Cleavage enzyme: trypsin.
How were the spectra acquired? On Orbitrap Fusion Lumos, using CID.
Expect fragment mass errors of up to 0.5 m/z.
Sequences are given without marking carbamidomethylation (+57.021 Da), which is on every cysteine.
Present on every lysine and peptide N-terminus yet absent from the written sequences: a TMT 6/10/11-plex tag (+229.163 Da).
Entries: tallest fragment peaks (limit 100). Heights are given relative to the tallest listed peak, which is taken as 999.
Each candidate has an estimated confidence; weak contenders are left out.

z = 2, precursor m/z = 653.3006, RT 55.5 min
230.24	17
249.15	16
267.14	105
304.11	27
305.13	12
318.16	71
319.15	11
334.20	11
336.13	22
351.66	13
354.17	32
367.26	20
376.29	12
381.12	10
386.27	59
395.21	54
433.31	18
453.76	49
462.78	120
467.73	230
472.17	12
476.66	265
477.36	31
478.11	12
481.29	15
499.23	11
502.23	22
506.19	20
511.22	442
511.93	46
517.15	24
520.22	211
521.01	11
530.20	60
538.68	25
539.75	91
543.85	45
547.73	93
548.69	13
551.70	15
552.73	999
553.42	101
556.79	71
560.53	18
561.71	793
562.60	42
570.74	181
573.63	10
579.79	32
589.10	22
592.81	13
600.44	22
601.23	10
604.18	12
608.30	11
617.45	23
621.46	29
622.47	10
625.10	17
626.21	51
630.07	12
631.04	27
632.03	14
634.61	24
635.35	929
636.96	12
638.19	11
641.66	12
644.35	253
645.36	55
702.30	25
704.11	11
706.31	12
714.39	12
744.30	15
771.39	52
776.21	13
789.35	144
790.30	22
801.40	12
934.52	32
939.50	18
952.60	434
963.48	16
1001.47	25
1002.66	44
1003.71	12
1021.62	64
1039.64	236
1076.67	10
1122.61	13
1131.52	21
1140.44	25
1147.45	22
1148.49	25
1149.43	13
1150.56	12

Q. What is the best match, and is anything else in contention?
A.
1. HYDGSYSTF (very high)

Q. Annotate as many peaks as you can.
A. 267.14 y2, 336.13 y3-H2O, 354.17 y3, 467.73 b6-H2O++, 476.66 b6++, 502.23 a2, 517.15 y4, 520.22 b7++, 530.20 b2, 570.74 b8++, 617.45 a3, 644.35 prec-H2O++, 702.30 b4, 771.39 b5-H2O, 789.35 b5, 790.30 b5 isotope, 934.52 b6-H2O, 952.60 b6, 1021.62 b7-H2O, 1039.64 b7, 1140.44 b8

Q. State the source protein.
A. Alpha-2-macroglobulin (A2M, P01023), residues 1020 to 1028.

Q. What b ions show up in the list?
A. b2, b4, b5, b6, b7 and b8.